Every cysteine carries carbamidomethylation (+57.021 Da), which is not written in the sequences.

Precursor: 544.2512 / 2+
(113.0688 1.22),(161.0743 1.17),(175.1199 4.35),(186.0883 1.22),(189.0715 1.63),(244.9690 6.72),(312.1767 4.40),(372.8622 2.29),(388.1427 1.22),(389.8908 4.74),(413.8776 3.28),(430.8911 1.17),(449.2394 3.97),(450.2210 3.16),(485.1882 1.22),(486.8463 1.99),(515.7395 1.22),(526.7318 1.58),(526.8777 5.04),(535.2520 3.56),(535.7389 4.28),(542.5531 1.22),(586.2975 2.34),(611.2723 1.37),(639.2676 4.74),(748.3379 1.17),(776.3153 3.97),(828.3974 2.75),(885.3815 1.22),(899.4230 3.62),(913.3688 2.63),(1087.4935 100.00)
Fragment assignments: 175.12 (y1), 312.18 (y2), 449.24 (y3), 586.30 (y4), 828.40 (y7), 899.42 (y8), 450.22 (y8(2+)), 515.74 (y9(2+)), 189.07 (b2), 639.27 (b7), 776.32 (b8), 913.37 (b9), 485.19 (b6-NH3), 161.07 (a2), 611.27 (a7), 535.25 (prec-H2O(2+)), 535.74 (prec-NH3(2+)), 1087.49 (prec), 186.09 (int. AGG)
Shortlist:
- GMAGGQHHHR	very strong, 99%
Modifications: none | Molecular formula: C43H66N20O12S | Calculated monoisotopic mass: 1086.4890 Da | Error: -1.0 ppm | Explained intensity: 82% | Bond coverage: 7 of 9 | Neutral mass: 1086.488 Da

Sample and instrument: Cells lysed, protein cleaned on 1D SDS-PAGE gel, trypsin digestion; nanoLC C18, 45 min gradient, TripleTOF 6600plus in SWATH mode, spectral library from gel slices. Conditions of this sample: organism: Schwanniomyces etchellsii; strain: CECT 11406; material: yeast cells. Digestion of the proteins employed trypsin. Note that the instrument was TripleTOF 6600+.